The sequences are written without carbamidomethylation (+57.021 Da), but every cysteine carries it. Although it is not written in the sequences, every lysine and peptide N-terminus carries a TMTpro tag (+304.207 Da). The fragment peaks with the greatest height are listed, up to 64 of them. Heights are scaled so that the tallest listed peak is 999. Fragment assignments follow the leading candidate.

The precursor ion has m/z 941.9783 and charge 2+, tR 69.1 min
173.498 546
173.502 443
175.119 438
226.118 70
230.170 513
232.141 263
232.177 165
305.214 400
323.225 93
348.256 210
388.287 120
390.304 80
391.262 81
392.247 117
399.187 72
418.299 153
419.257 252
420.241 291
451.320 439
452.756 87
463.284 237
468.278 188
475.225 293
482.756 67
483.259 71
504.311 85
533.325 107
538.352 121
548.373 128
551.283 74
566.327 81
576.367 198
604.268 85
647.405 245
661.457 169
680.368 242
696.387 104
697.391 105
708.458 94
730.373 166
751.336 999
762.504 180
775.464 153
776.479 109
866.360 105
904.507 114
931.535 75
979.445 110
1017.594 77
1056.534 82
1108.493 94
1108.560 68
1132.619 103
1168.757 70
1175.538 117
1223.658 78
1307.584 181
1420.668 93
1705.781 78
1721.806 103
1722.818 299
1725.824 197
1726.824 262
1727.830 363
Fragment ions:
175.119: y_1
232.141: y_2
475.225: y_4
604.268: y_5
751.336: y_6
866.360: y_7
979.445: y_8
1108.493: y_9
1307.584: y_11
1420.668: y_12
463.284: b_2
576.367: b_3
647.405: b_4
775.464: b_5
904.507: b_6
1017.594: b_7
1132.619: b_8
548.373: a_3
305.214: intact tag
Hits:
1) GTLAQELDFENEGR (0.99)
Modifications: only the fixed ones | Formula: C74[13C]7H128N20[15N]2O29 | Bonds covered: 11 of 13 | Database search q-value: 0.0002 | Protein's organism: Rattus norvegicus | Measured neutral mass: 1881.942 Da | Order not shown by the fragments: G1-T2, N11-E12

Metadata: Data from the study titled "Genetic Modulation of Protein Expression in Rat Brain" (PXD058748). The specimen is from Rattus norvegicus. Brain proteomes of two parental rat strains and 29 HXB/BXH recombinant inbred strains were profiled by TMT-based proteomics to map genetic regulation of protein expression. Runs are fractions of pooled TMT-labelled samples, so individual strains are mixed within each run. Conditions of this sample: material: whole brain. The peptides result from digestion with trypsin. Instrument = Orbitrap Fusion; fragmentation = HCD.